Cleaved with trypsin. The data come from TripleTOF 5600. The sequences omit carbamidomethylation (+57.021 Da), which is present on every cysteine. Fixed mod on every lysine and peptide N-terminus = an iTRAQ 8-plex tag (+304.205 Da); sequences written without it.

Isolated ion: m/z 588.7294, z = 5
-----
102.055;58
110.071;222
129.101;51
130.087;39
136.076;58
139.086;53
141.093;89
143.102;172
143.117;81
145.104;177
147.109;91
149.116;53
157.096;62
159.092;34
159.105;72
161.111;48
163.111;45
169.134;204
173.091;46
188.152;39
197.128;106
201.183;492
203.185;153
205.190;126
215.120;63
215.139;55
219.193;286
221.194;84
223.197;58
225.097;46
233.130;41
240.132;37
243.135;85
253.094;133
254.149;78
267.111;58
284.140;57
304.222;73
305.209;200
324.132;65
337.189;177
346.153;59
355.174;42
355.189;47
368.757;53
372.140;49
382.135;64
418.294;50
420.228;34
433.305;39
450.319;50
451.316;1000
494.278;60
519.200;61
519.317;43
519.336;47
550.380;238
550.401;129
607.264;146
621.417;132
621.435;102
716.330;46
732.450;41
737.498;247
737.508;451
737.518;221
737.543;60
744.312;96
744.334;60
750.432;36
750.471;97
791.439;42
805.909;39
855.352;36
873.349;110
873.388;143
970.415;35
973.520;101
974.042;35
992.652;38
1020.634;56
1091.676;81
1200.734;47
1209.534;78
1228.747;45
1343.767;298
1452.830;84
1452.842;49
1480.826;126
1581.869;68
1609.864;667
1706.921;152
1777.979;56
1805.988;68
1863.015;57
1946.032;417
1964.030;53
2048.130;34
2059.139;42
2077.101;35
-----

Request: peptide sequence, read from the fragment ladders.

The precursor ion at m/z 588.7294 carries charge 5+, so its neutral mass is 2938.611 Da.

y series (read from the C-terminus; start 19.018, water plus a proton):
y1 451.316: +432.298 = K(+304.21)
y2 550.380: +99.064 = V
y3 621.417: +71.037 = A
y4 750.471: +129.054 = E
Whole peptide (MH+) minus the last y ion: 2189.15 = an unassigned stretch

The b-ion series, read from the N-terminus, with a start of 1.007 (one proton):
b1 737.508: +736.501 = K(+304.21) with the terminal +304.21
b3 1020.634: +283.126 = a gap (could be P + W, in either order)
b4 1091.676: +71.042 = A
b5 1228.747: +137.071 = H
b6 1343.767: +115.020 = D
b7 1480.826: +137.059 = H
b8 1609.864: +129.038 = E
b9 1706.921: +97.057 = P
b10 1805.988: +99.067 = V
b11 1863.015: +57.027 = G

From b 1863.015, y 750.471 and the neutral mass: 327.14 = an unassigned stretch

Reading, N- to C-terminus: K<gap 283.126>AHDHEPVG<gap 327.14>EAVK (unresolved stretches are given as masses).

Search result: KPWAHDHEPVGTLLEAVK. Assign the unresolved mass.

The gap of 283.126 is PW, calculated 283.132.
The gap of 327.14 is TLL, calculated 327.216.
Total: 2938.680 Da calculated, 2938.611 Da from the precursor.

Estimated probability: 99%
Peak assignments: 451.32 y1, 1609.86 b8, 737.51 b1, 1946.03 b12-H2O, 1343.77 b6, 550.38 y2, 110.07 H immonium, 169.13 internal PV-CO, 305.21 tag ion, 1706.92 b9, 607.26 internal PWAHD, 253.09 internal HD, 621.42 y3, 1480.83 b7, 197.13 internal PV, 973.52 b12-H2O 2+, 750.47 y4, 243.14 internal LE, 1452.83 a7, 1091.68 b4, 254.15 internal PVG, 1805.99 b10, 1581.87 a8, 382.14 internal DHE, 157.10 internal VG, 494.28 b7 3+, 102.06 E immonium, 284.14 internal PW, 1863.02 b11, 1777.98 a10, 1020.63 b3, 215.14 internal TL, 1964.03 b12, 129.10 internal VG-CO, 1200.73 a5, 225.10 internal HD-CO, 1228.75 b5, 355.17 internal PWA, 2059.14 b13-H2O, 732.45 y4-H2O, 433.31 y1-H2O, 992.65 a3, 159.09 W immonium